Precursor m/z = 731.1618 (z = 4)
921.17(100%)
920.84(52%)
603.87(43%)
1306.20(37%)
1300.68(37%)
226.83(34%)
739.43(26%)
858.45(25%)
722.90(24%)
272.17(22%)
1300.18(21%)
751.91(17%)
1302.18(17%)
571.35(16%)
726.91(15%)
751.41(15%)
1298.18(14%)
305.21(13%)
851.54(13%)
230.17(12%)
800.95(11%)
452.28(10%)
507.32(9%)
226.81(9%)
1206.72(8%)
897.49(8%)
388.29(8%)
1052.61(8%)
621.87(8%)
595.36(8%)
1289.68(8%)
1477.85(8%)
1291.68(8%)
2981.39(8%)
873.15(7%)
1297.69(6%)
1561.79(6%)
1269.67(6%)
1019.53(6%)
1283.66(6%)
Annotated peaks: y2 272.17; y4 851.54; y7 1206.72; y7^2 603.87; y10 1477.85; y10^2 739.43; y15^2 1019.53; b1 452.28; b3^2 507.32; b4^2 571.35; b5^2 621.87; b7^2 722.90; b8^2 751.41; b9^2 800.95; b10^2 858.45; y7-NH3^2 595.36; prec-NH3^4 726.91; tag ion 305.21; b8^2 iso1 751.91
Interpretation: [TMTpro]-FK[TMTpro]EQTSDGVDQNLFK[TMTpro]PR
Estimated confidence: 0.99
Chemical formula: C112[13C]21H212N28[15N]6O38
Theoretical neutral mass: 2920.6228 Da
Matched intensity: 42%
Protein match: Uncharacterized protein (Bd0462, Q6MQK4)
Location: 331-347
Precursor neutral mass: 2920.618 Da

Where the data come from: Enzyme used for proteolysis: trypsin. Recorded on Orbitrap Fusion Lumos.